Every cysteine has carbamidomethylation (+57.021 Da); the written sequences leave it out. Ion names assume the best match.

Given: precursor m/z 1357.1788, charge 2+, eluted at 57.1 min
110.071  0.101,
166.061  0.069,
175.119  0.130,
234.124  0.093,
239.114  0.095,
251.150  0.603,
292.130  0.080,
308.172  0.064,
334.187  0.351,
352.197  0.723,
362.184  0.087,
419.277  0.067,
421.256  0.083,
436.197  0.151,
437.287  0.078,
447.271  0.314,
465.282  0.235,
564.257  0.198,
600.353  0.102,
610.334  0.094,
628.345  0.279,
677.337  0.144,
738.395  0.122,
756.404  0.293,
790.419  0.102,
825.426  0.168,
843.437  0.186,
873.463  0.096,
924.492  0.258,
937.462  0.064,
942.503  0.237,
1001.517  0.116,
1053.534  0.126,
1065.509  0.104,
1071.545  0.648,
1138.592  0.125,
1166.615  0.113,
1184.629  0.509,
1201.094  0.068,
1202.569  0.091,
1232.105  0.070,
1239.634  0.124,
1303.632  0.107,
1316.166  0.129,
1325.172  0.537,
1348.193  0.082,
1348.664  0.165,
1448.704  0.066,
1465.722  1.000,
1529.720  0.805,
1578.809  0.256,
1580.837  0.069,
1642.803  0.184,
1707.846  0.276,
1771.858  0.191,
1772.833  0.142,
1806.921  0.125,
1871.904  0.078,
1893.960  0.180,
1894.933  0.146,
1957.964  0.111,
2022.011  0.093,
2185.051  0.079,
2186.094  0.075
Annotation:
ion	m/z
y1	175.119
y3	436.197
y4	564.257
y5	677.337
y6	790.419
y7	937.462
y8	1065.509
y9	1202.569
y10	1303.632
y12	1529.720
y13	1642.803
y14	1771.858
y20++	1232.105
b2	251.150
b3	352.197
b4	465.282
b5	628.345
b6	756.404
b7	843.437
b8	942.503
b9	1071.545
b10	1184.629
y7-CH4SO	873.463
y8-CH4SO	1001.517
y10-CH4SO	1239.634
y12-CH4SO	1465.722
y13-CH4SO	1578.809
y14-CH4SO	1707.846
y15-CH4SO	1806.921
y17-CH4SO	2022.011
b3-H2O	334.187
b4-H2O	447.271
b5-H2O	610.334
b6-H2O	738.395
b7-H2O	825.426
b8-H2O	924.492
b9-H2O	1053.534
b10-H2O	1166.615
a4	437.287
a5	600.353
prec-CH4SO++	1325.172
prec-NH3++	1348.664
HT internal	239.114
YQ internal	292.130
H immonium	110.071
Peptide: LHTIYQSVELPETHQM(+15.99)LLQTCR
Estimated probability: 0.98
Runners-up: none
Calculated mass: 2712.3364 Da
Share of listed intensity explained: 86%
Protein match: Short-chain specific acyl-CoA dehydrogenase, mitochondrial (ACADS, P16219)
Location: 25-46
Taxon: Homo sapiens
Observed mass: 2712.343 Da

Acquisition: Source organism: Homo sapiens. Sample details: material: liver tissue; method: LC-MS/MS, Q Exactive HF. The method of fragmentation was HCD.